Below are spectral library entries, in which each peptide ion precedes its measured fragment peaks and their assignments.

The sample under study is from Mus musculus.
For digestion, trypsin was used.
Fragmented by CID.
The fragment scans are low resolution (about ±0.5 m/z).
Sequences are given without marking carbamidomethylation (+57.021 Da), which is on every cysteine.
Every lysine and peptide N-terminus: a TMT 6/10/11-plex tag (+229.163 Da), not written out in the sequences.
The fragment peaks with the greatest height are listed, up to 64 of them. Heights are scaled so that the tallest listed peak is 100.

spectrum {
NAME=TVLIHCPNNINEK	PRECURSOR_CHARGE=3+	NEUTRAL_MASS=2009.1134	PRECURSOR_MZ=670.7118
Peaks
326.04 3; 376.16 12 <y1>; 397.28 24 <b5^2>; 405.66 9; 463.23 17;
468.69 5; 477.19 60 <b6^2>; 477.92 5; 502.19 4; 505.18 11 <y2>;
520.55 5; 528.60 4; 529.30 40 <y7^2>; 543.30 7 <b3>; 582.64 8 <b8^2>;
583.43 4; 599.14 3; 600.54 8 <y8-NH3^2 or y8-H2O^2>; 601.26 3; 608.64 3;
609.31 42 <y8^2>; 617.86 3; 619.18 37 <y3>; 620.20 8 <y3 13C>; 625.23 3;
635.59 5; 638.07 4; 638.77 4; 639.91 36 <b9^2>; 642.15 9;
644.38 15; 648.81 6; 650.00 3; 652.86 4; 654.92 5;
656.15 29 <b4>; 657.22 12 <b4 13C>; 658.14 7; 659.18 15; 661.74 5;
664.90 100 <p-H2O^3>; 666.01 3; 677.52 3 <y9^2>; 682.11 7; 682.81 4;
696.34 42 <b10^2>; 732.18 12 <y4>; 733.26 3 <y4 13C>; 753.47 10 <b11^2>; 765.04 3;
793.25 32 <b5>; 794.47 5; 817.82 12 <b12^2>; 846.13 6 <y5>; 847.07 3 <y5 13C>;
926.56 12; 927.62 4; 928.53 4; 953.28 25 <b6>; 954.34 7 <b6 13C>;
1040.27 5; 1057.27 37 <y7>; 1058.27 10 <y7 13C>; 1217.29 3 <y8>
}
Match probability: 99%

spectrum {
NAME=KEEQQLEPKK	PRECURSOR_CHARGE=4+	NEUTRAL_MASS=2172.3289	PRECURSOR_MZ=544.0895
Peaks
230.18 4; 344.75 6; 358.93 9 <b2^2>; 376.27 5 <y1>; 409.50 4;
415.98 45 <y3^2>; 423.35 17 <b3^2>; 471.34 3; 473.57 3; 480.29 4;
480.89 3; 486.57 3; 487.30 6; 487.94 2; 491.61 2;
492.23 2; 495.09 4; 495.78 31; 501.53 2; 504.74 3;
509.33 4; 510.33 2; 511.45 6; 512.29 2; 513.07 2;
514.14 3; 516.42 5; 517.58 3; 520.08 3; 522.89 3;
524.35 3; 526.19 4; 527.18 2; 528.14 4; 534.24 2;
535.20 6; 535.82 5; 536.91 8 <y5^2>; 537.73 5; 538.34 5;
539.81 26 <p-H2O^4>; 551.31 9 <b5^2>; 599.90 4; 601.03 6 <y6^2>; 605.99 4;
608.05 11 <b6^2>; 628.10 3; 648.85 15; 656.56 4; 664.90 9 <y7^2>;
665.55 4; 667.03 10; 667.78 4; 668.42 5; 672.56 100 <b7^2>;
673.37 62; 674.00 50; 720.55 2; 729.30 4; 730.15 2;
929.20 2; 931.74 2; 932.55 2; 933.53 2
}
Match probability: 99%

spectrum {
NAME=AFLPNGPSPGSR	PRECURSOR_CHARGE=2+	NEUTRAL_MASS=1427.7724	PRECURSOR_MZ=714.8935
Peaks
230.12 10; 273.09 5 <a1>; 301.13 15 <b1>; 399.12 7 <y4-NH3>; 416.06 10 <y4>;
420.08 6 <a2>; 433.15 4; 448.20 33 <b2>; 533.23 12 <a3>; 534.15 4;
561.16 75 <b3>; 562.14 5 <b3 13C>; 600.04 4 <y6>; 639.91 4; 649.75 5;
657.15 8 <y7>; 658.34 5; 675.17 6; 679.71 7; 681.81 11;
682.60 5; 683.93 9; 687.32 7; 688.32 29; 690.77 13;
692.48 4; 693.45 15; 694.72 8; 697.07 12; 698.44 4;
699.20 16; 699.88 15; 700.56 6; 701.54 5; 702.34 9;
703.68 21; 704.74 7; 705.99 62 <p-H2O^2>; 707.54 3; 709.10 5;
772.28 11 <b5>; 774.44 14; 793.70 4; 808.20 5; 826.83 13;
829.15 8 <b6>; 831.56 17; 851.34 6 <y9-NH3>; 855.36 11; 856.01 4;
868.22 100 <y9>; 869.44 9; 908.98 6; 981.50 21 <y10>; 996.38 5 <b8-NH3>;
1013.29 21 <b8>; 1128.44 29 <y11>; 1199.43 10; 1254.41 4 <b11>; 1270.34 5;
1271.39 13; 1272.37 9; 1273.34 11; 1274.34 9
}
Match probability: 99%

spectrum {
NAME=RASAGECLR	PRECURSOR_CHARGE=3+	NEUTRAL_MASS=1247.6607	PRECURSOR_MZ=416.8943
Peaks
158.10 8 <y1-NH3>; 175.20 26 <y1>; 187.11 4; 193.75 9 <b1^2>; 215.25 5;
229.02 8; 241.54 4; 250.26 8; 255.13 4; 258.80 6;
264.03 6; 272.20 8; 273.09 11; 288.22 11 <y2>; 290.81 5;
294.24 10; 299.78 5; 308.47 6; 336.72 18 <b5^2>; 344.28 5;
369.40 5; 381.83 10; 386.53 19; 387.31 7; 390.70 8;
396.92 8 <y7^2>; 399.00 8; 400.20 10; 401.33 59 <b6^2>; 402.91 14;
405.29 4; 407.01 27; 408.07 18; 409.71 11; 410.95 81 <p-H2O^3>;
435.77 20; 440.22 6 <b2-NH3>; 448.13 42 <y3>; 449.17 5 <y3 13C>; 467.28 23;
472.43 15; 481.27 92 <b7^2>; 488.71 14; 490.15 5; 492.37 10;
509.15 12; 514.85 5; 523.78 26; 527.18 20; 528.61 14;
537.75 49 <b8^2>; 546.70 100; 559.35 6; 561.10 4; 577.20 25 <y4>;
598.17 11; 607.75 4; 616.13 8; 634.12 39 <y5>; 635.13 7 <y5 13C>;
655.13 8; 659.09 9; 675.02 4; 705.04 8
}
Match probability: 99%